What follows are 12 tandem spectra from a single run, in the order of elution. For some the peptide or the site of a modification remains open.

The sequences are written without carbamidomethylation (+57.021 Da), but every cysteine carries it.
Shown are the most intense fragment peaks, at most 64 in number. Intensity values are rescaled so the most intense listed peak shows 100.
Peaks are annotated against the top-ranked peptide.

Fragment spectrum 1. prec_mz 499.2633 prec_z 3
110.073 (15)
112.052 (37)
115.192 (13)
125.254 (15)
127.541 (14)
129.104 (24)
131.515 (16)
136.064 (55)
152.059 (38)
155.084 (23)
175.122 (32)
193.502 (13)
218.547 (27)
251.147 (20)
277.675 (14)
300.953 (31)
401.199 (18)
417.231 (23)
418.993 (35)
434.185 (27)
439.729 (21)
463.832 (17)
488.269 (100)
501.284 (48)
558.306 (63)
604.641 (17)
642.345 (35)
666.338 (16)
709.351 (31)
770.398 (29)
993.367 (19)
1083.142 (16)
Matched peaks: no ion series assigned
Best match: no reliable match

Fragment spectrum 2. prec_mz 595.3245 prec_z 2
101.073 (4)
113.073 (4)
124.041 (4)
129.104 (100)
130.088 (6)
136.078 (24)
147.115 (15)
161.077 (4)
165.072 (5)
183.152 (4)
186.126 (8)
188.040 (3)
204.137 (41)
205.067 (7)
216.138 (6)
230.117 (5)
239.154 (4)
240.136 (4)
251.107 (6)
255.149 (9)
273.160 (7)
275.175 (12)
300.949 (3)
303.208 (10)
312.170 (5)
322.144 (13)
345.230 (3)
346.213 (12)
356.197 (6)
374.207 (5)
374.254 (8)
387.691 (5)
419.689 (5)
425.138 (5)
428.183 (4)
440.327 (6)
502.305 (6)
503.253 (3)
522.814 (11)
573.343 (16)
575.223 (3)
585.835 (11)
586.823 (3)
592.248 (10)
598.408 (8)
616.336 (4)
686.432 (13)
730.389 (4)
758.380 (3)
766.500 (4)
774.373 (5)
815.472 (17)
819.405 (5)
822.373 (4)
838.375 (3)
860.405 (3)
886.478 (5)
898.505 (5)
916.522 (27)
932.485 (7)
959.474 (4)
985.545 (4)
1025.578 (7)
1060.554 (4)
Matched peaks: no ion series assigned
Best match: unknown

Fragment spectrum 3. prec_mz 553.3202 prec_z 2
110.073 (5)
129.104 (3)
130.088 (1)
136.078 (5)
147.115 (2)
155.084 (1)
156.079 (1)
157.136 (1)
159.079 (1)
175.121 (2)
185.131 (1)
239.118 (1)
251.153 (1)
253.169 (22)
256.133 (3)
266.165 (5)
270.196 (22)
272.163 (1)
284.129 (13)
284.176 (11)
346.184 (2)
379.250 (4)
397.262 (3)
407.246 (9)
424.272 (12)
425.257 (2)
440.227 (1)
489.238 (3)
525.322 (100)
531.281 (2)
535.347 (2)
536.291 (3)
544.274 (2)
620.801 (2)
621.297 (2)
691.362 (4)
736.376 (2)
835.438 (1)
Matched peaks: no ion series assigned
Best match: no confident match

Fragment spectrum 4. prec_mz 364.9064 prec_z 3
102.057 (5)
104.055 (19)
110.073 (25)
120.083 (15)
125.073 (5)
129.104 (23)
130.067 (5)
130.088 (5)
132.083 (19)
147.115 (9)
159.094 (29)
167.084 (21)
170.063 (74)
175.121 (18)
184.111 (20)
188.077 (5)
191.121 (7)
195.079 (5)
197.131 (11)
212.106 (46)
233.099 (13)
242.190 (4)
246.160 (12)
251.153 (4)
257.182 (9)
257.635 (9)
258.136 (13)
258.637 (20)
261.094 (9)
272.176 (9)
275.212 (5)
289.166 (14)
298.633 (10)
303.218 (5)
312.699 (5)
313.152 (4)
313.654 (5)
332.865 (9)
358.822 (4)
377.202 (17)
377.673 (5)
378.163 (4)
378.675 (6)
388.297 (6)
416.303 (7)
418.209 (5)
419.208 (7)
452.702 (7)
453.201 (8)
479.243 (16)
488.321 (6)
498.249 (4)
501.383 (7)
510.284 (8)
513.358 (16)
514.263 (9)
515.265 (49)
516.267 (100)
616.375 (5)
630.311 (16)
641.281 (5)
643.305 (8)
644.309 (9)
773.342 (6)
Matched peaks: 110.07 = imm H, 129.10 = y1-H2O, 479.24 = b4, 147.12 = y1, 501.38 = y4, 388.30 = y3, 130.09 = y1-NH3, 275.21 = y2, 251.15 = b2
Best match: HINNLLLKK (fairly confident, 90%)
Modified residues: none
Source protein: DUF1456 domain-containing protein (BTBSAS_50117, A0A1D2LB35)

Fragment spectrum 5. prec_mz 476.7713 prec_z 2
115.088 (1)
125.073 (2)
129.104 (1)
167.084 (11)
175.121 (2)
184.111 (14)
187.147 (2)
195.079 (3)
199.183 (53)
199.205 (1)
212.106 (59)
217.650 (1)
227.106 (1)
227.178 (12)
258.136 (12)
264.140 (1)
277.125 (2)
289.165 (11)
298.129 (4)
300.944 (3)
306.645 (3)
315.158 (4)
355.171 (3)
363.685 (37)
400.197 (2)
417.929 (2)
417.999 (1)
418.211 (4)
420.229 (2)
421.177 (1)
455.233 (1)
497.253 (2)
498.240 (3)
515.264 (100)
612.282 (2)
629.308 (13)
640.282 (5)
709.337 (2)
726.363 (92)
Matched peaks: 515.26 = y5, 726.36 = y7, 212.11 = internal PN, 199.18 = a2, 363.69 = y7^2+, 184.11 = internal PN-CO, 629.31 = y6, 258.14 = y5^2+, 227.18 = b2, 289.17 = y3, 315.16 = y6^2+, 418.21 = y4, 355.17 = y7-NH3^2+, 306.65 = y6-NH3^2+, 498.24 = y5-NH3, 612.28 = y6-NH3, 709.34 = y7-NH3, 175.12 = y1, 497.25 = y5-H2O, 400.20 = y4-H2O, 420.23 = y8^2+, 227.11 = internal PE
Best match: IIPNPEGGR (confident, 99%)
Modified residues: none
Source protein: Chaperone protein DnaK (dnaK, A0A1D2KP24)

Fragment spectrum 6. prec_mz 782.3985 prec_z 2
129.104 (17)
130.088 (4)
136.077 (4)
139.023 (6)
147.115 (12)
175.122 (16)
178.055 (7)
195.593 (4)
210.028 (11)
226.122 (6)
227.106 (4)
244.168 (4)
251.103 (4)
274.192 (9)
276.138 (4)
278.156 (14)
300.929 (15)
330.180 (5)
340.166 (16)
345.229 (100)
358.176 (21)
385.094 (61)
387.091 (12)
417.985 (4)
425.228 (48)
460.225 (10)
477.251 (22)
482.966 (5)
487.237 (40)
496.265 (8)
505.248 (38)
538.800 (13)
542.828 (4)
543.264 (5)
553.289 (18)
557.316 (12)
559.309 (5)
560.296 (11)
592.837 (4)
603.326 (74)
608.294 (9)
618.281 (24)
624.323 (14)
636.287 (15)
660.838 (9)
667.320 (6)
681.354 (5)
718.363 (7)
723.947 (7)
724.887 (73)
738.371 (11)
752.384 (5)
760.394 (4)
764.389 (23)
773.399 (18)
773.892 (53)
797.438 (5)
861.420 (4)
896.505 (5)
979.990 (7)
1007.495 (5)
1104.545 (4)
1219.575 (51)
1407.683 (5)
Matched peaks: 345.23 = y3, 603.33 = y10^2+, 724.89 = y12^2+, 773.89 = p-NH3^2+, 1219.58 = b10, 773.40 = p-H2O^2+, 175.12 = y1, 538.80 = y9^2+, 557.32 = y5, 660.84 = y11^2+, 226.12 = b2-H2O, 797.44 = y7-NH3, 896.51 = y8-NH3, 1007.50 = b8, 136.08 = imm Y, 227.11 = b2-NH3, 1104.55 = b9
Best match: DKDEYVTRPDLGR (fairly confident, 90%)
Modified residues: none

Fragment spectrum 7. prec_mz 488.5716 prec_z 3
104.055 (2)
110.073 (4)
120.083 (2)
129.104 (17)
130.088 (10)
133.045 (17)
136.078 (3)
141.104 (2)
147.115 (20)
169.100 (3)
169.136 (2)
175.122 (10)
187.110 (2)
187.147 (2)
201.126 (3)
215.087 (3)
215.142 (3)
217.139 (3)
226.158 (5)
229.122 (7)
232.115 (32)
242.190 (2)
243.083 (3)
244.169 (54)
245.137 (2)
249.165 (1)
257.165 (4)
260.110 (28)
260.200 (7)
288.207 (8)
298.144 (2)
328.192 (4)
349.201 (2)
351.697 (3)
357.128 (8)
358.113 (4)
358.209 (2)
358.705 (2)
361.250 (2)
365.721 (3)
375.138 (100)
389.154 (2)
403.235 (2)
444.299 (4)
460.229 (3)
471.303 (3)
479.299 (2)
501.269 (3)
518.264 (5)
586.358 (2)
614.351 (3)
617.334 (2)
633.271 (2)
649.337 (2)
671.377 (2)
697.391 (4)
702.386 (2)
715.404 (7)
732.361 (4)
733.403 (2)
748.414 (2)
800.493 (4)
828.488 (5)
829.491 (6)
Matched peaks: 175.12 = y1, 288.21 = y2, 518.26 = y4, 732.36 = y6, 633.27 = b6, 617.33 = y5, 403.24 = y3, 104.06 = imm M
Best match: SNDKGMVDVDDLR (fairly confident, 90%)
Modified residues: none
Source protein: Probable glycine dehydrogenase (decarboxylating) subunit 2 (gcvPB, A0A2X0QD22)

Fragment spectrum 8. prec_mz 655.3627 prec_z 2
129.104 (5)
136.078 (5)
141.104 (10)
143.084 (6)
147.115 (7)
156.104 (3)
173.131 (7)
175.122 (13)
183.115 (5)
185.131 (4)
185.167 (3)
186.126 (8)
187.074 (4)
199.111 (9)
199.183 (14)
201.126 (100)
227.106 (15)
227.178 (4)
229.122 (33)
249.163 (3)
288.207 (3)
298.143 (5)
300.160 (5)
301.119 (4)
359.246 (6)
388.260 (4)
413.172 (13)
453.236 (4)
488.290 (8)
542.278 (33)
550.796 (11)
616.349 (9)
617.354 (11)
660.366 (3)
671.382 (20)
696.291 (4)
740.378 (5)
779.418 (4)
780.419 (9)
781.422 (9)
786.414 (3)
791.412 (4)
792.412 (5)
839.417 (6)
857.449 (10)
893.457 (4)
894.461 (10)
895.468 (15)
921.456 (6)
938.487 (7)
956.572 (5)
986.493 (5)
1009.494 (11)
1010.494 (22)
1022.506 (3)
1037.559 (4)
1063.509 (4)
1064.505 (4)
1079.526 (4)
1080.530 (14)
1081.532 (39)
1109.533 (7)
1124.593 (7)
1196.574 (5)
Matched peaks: 542.28 = y10^2+, 671.38 = y6, 199.18 = a2, 857.45 = y8, 147.12 = y1, 986.49 = y9, 129.10 = y1-H2O, 227.18 = b2, 388.26 = y3, 786.41 = y7
Best match: LLPEADPADLQK (fairly confident, 95%)
Modified residues: none
Source protein: Putative HTH-type transcriptional regulator AnsR (BTBSAS_10023, A0A1D2KSM2)
Likely interfering peptide: DIADNYQEALR, charge 2, m/z 654.33; its peaks: 175.12 = y1, 229.12 = b2, 288.21 = y2, 300.16 = b3, 359.25 = y3, 488.29 = y4, 616.35 = y5, 779.42 = y6, 893.46 = y7, 1079.53 = y9

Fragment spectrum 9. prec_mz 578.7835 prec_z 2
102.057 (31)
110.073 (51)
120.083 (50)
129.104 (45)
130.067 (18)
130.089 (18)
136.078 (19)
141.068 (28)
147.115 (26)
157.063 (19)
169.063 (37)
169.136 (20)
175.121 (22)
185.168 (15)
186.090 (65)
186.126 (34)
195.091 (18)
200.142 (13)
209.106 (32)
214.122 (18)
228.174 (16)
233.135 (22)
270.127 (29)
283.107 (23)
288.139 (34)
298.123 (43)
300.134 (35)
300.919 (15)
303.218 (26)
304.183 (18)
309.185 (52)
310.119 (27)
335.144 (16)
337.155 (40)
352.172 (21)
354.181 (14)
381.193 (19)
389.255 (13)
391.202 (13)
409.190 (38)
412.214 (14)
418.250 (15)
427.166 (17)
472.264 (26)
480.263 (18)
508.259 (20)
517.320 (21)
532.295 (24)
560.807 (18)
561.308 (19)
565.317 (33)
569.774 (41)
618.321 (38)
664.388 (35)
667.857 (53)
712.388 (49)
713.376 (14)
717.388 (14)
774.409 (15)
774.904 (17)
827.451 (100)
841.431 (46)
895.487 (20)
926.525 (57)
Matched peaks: 120.08 = imm F, 712.39 = y5, 841.43 = y6, 129.10 = y1-H2O, 298.12 = b2-H2O, 569.77 = p-H2O^2+, 288.14 = a2, 565.32 = y4, 102.06 = a1, 303.22 = y2, 147.12 = y1, 130.09 = y1-NH3, 427.17 = b3-H2O, 418.25 = y3, 412.21 = y6-H2O^2+
Best match: EWEFFDRK (fairly confident, 90%)
Modified residues: none
Likely interfering peptide: ANNVVDGHVYFQLTR, charge 3, m/z 578.31; its peaks: 175.12 = y1, 186.09 = b2, 300.13 = b3, 389.26 = y3, 517.32 = y4, 664.39 = y5, 827.45 = y6, 926.53 = y7

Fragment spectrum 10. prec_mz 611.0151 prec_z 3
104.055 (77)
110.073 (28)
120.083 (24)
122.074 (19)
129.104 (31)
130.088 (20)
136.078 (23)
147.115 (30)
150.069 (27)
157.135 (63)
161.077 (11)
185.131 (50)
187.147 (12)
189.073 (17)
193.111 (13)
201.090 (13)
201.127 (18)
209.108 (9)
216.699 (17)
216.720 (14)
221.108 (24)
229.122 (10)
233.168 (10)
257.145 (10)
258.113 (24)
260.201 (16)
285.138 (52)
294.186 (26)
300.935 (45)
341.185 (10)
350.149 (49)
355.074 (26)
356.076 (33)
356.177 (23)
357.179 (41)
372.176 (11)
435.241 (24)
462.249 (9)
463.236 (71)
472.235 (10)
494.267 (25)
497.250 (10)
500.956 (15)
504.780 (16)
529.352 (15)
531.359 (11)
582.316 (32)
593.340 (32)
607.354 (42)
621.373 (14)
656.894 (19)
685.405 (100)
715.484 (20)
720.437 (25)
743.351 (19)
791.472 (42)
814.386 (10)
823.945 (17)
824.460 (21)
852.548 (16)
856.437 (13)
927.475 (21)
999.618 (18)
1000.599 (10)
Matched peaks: 104.06 = imm M, 157.14 = a2, 185.13 = b2, 791.47 = y7, 607.35 = y5, 129.10 = y1-H2O, 147.12 = y1, 294.19 = y2, 494.27 = y4, 720.44 = y6, 120.08 = imm F, 927.48 = b9, 130.09 = y1-NH3, 856.44 = b8, 341.19 = internal PDK
Best match: LAPDKMAEALAILAEFK (confident, 99%)
Modified residues: none
Source protein: Putative exopolyphosphatase, Ppx (BTBSAS_90033, A0A1D2K261)

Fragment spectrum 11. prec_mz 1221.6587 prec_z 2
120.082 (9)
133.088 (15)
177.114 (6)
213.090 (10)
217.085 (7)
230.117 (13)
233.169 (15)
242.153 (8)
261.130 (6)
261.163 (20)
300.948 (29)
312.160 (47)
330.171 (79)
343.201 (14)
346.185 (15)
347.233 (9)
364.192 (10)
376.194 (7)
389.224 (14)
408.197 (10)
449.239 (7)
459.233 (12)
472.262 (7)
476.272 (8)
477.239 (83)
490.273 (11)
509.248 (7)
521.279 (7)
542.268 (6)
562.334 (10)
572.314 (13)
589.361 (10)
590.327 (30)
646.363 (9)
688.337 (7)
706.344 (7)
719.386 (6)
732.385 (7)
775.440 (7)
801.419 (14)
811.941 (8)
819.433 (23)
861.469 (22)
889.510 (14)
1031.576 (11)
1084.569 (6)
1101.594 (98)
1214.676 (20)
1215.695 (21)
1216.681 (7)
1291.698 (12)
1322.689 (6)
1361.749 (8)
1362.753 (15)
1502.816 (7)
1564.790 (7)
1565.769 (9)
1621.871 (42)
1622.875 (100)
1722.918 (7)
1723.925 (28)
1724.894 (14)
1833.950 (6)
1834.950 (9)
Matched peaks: no ion series assigned
Best match: no peptide assigned

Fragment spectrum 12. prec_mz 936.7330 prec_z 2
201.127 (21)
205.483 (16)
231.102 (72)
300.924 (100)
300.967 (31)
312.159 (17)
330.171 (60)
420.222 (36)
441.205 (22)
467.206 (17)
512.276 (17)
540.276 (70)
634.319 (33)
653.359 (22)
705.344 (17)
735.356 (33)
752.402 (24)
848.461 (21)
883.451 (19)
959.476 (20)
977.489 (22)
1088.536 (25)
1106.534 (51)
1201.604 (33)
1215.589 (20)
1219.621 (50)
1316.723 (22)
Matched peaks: no ion series assigned
Best match: no reliable match

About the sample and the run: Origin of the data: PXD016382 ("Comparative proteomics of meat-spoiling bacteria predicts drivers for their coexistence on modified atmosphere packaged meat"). Experimental condition: material: bacterial cells; medium: meat simulation medium; time: exponential growth phase. Protein digestion was performed with trypsin. Spectra were acquired by HCD fragmentation; the instrument was Q Exactive HF-X.